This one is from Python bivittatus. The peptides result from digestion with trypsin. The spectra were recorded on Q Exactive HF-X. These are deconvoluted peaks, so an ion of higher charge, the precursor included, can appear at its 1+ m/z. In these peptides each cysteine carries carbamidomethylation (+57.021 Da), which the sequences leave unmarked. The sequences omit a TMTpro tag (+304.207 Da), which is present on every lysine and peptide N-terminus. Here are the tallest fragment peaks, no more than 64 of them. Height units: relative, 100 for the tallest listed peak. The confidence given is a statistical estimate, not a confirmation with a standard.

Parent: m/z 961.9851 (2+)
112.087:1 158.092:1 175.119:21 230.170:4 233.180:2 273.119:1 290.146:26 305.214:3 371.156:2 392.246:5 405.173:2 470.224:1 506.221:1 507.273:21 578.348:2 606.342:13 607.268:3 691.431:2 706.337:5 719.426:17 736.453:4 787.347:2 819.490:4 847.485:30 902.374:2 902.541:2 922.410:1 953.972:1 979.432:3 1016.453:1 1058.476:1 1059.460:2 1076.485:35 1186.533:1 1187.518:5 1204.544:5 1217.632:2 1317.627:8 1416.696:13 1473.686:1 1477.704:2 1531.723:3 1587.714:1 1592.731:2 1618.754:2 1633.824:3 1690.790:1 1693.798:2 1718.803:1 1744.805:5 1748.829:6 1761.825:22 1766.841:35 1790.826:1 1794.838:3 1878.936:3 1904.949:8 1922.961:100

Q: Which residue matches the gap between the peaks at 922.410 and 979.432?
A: The gap equals 57.022 and corresponds to glycine (G), which has a residue mass of 57.021.

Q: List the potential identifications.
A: SDVLQPGSEVTTDDR (99%)

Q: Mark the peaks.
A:
- 175.119: y1+
- 290.146: y2+
- 405.173: y3+
- 506.221: y4+
- 607.268: y5+
- 706.337: y6+
- 922.410: y8+
- 979.432: y9+
- 1076.485: y10+
- 1204.544: y11+
- 1317.627: y12+
- 1416.696: y13+
- 1531.723: y14+
- 392.246: b1+
- 507.273: b2+
- 606.342: b3+
- 719.426: b4+
- 847.485: b5+
- 1217.632: b9+
- 1633.824: b13+
- 158.092: y1-NH3+
- 273.119: y2-NH3+
- 1058.476: y10-H2O+
- 1059.460: y10-NH3+
- 1186.533: y11-H2O+
- 1187.518: y11-NH3+
- 578.348: a3+
- 691.431: a4+
- 819.490: a5+
- 1922.961: parent+
- 371.156: int(PGSE)
- 470.224: int(PGSEV)
- 112.087: imm. R-NH3
- 305.214: cleaved tag

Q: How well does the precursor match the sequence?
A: That is an error of +0.2 ppm, since the calculated m/z is 961.9850.

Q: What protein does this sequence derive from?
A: Protein transport protein Sec24C isoform X1 (SEC24C, A0A9F5MXI7), residues 1000 to 1014.

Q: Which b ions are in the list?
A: b1, b2, b3, b4, b5, b9 and b13.